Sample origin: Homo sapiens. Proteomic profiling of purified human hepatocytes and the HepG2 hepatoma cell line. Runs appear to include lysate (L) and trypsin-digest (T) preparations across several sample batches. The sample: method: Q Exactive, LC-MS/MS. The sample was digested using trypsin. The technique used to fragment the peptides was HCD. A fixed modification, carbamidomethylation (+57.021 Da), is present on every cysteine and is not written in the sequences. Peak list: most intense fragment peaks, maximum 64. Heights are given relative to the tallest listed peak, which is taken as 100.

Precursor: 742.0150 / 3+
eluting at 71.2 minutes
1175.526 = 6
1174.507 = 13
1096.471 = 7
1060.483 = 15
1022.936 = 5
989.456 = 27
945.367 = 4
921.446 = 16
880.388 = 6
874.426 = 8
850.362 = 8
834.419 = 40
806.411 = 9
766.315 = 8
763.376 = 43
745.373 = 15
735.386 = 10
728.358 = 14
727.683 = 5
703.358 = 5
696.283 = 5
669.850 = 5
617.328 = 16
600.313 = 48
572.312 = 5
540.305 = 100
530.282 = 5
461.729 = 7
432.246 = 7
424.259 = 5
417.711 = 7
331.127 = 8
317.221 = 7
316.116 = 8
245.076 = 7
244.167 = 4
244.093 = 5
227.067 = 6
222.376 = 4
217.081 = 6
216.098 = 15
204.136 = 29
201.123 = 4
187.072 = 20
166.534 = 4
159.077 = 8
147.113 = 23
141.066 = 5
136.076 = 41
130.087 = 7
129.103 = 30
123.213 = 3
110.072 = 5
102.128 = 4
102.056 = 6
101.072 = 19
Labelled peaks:
147.113	y1
204.136	y2
317.221	y3
432.246	y4
617.328	y6
874.426	y8
989.456	y9
1060.483	y10
1175.526	y11
600.313	b6
763.376	b7
834.419	b8
417.711	b8++
921.446	b9
129.103	y1-H2O
130.087	y1-NH3
728.358	y7-NH3
735.386	a7
141.066	internal AS-H2O
159.077	internal AS
187.072	internal DA
201.123	internal SL
216.098	internal SQ
217.081	internal N[Deamidated]E-CO
227.067	internal N[Deamidated]E-H2O
244.093	internal QD
245.076	internal N[Deamidated]E
316.116	internal AN[Deamidated]E
331.127	internal SQD
101.072	Imm-Q
102.056	Imm-E
136.076	Imm-Y
Proposed sequence: RDSLGAYASQDAN[Deamidated]EQGQDLGK
Posterior probability: 0.98
Not ruled out: nothing close
Elemental formula: C90H142N28O38 | Calculated mass: 2223.0040 Da | Explained intensity: 68% | Backbone bonds with an ion: 13 of 20 | From protein: 182 kDa tankyrase-1-binding protein (TNKS1BP1, Q9C0C2) | Protein's organism: Homo sapiens